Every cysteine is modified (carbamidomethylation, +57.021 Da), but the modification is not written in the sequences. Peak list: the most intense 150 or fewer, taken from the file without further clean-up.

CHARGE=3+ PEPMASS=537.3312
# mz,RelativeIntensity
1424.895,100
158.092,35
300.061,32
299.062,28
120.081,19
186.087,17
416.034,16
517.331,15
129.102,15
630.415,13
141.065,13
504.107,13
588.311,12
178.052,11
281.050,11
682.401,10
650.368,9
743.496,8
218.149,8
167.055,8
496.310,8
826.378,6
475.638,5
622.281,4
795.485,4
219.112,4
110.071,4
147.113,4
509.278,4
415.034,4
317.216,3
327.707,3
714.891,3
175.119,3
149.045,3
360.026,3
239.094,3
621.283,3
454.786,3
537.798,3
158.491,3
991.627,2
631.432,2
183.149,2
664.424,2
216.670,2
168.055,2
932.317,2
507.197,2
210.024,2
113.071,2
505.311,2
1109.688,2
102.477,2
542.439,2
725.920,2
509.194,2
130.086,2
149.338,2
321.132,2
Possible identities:
- NAPFRAPLIITVVAK	99%
Monoisotopic mass: 1608.9715 Da; Error: +0.1 ppm; Cleavages seen: 8 of 14
Peak labels: [(147.11, "y(1)"), (218.15, "y(2)"), (317.22, "y(3)"), (517.33, "y(5)"), (630.42, "y(6)"), (743.50, "y(7)"), (664.42, "y(12)++"), (1424.90, "y(13)"), (475.64, "y(13)+++"), (186.09, "b(2)"), (129.10, "y(1)-H2O"), (130.09, "y(1)-NH3"), (158.09, "a(2)"), (682.40, "int(PFRAPL)"), (120.08, "immonium F")]

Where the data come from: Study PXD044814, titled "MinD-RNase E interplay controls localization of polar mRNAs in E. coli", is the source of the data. Biological source: Escherichia coli. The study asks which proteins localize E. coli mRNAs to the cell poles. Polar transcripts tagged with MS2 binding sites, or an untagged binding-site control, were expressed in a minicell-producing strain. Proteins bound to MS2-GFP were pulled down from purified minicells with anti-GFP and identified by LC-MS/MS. Proteolytic enzyme: trypsin. Which instrument? Q Exactive Plus. The peak lists were processed by MaxQuant, which moves fragments of known charge to their 1+ m/z.